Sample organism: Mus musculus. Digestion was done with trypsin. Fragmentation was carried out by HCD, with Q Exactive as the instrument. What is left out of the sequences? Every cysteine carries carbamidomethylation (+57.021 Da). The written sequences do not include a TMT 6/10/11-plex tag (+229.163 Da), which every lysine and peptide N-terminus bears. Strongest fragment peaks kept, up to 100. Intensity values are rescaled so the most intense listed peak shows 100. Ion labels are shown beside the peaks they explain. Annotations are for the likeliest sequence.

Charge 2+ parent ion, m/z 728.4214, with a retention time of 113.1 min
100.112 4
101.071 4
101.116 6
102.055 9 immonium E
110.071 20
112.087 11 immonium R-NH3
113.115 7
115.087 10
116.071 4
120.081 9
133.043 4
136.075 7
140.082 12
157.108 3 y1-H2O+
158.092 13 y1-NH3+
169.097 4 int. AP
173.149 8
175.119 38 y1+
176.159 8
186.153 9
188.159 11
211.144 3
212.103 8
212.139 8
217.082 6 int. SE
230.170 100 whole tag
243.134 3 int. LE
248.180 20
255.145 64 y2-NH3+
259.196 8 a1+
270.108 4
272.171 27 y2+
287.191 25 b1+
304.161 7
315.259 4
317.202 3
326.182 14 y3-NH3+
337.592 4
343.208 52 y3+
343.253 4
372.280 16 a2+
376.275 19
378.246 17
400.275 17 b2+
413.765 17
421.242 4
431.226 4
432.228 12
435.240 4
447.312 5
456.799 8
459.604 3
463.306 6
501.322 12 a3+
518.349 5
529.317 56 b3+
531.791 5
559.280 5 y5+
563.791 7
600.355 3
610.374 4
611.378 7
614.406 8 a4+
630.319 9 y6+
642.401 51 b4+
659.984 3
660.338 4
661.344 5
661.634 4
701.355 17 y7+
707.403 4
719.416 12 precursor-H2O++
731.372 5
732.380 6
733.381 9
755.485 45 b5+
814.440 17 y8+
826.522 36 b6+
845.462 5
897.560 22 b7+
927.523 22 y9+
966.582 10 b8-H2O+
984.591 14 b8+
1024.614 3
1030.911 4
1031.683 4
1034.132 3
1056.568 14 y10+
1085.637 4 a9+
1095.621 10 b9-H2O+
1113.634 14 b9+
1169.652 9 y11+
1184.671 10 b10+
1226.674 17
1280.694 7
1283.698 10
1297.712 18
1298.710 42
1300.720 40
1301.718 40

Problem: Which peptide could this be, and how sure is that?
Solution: GLELLAASEAPR (confidence 0.99)

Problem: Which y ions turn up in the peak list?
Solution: y1, y2, y3, y5, y6, y7, y8, y9, y10 and y11.

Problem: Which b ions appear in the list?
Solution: b1, b2, b3, b4, b5, b6, b7, b8, b9 and b10.